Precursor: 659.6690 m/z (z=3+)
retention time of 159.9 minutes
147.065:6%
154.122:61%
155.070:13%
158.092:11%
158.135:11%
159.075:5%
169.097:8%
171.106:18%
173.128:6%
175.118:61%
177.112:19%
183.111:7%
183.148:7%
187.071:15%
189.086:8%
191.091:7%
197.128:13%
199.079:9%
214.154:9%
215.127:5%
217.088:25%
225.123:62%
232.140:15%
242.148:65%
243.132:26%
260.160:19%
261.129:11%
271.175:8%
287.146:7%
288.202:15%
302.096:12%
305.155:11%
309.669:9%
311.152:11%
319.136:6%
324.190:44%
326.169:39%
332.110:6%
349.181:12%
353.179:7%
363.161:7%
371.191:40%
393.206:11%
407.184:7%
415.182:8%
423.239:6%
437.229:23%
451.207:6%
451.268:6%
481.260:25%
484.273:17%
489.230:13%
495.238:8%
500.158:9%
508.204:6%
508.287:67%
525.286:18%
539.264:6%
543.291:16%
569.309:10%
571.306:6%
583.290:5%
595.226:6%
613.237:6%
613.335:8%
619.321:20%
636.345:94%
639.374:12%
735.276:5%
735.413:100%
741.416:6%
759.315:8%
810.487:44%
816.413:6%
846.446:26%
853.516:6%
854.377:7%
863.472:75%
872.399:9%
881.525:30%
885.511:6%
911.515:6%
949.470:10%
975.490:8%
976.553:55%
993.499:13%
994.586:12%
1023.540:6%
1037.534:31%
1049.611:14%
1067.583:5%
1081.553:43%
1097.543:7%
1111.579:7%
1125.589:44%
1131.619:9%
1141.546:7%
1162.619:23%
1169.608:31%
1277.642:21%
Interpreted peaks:
| m/z | ion |
|---|---|
| 158.092 | y1-NH3 |
| 159.075 | internal GE-CO |
| 175.118 | y1 |
| 187.071 | internal GE |
| 214.154 | internal IQ-CO |
| 225.123 | b2-H2O |
| 242.148 | internal IQ |
| 243.132 | b2 |
| 271.175 | y2-NH3 |
| 288.202 | y2 |
| 302.096 | internal EDG |
| 332.110 | internal SED |
| 353.179 | b3-H2O |
| 371.191 | b3 |
| 415.182 | internal DGEL |
| 451.268 | y3 |
| 484.273 | b4 |
| 508.287 | y4 |
| 571.306 | b5 |
| 619.321 | y5-NH3 |
| 636.345 | y5 |
| 735.413 | y6 |
| 846.446 | y7-NH3 |
| 854.377 | b8-H2O |
| 863.472 | y7 |
| 872.399 | b8 |
| 976.553 | y8 |
| 1162.619 | y10 |
| 1277.642 | y11 |
Peptide: [Acetyl]-SIQLSEDGELQVQGYLR
Confidence: confident
Mods: acetylation on the N-terminus; Chemical formula: C85H137N23O31; Calculated mass: 1975.9851 Da; Backbone bonds with an ion: 15 of 16; Order not fixed by the main ion series: S1-I2

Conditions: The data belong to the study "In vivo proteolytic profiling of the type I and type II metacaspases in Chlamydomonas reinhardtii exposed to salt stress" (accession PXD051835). Derived from Chlamydomonas reinhardtii. Proteins were proteolysed with trypsin. Spectrometer: Q Exactive HF.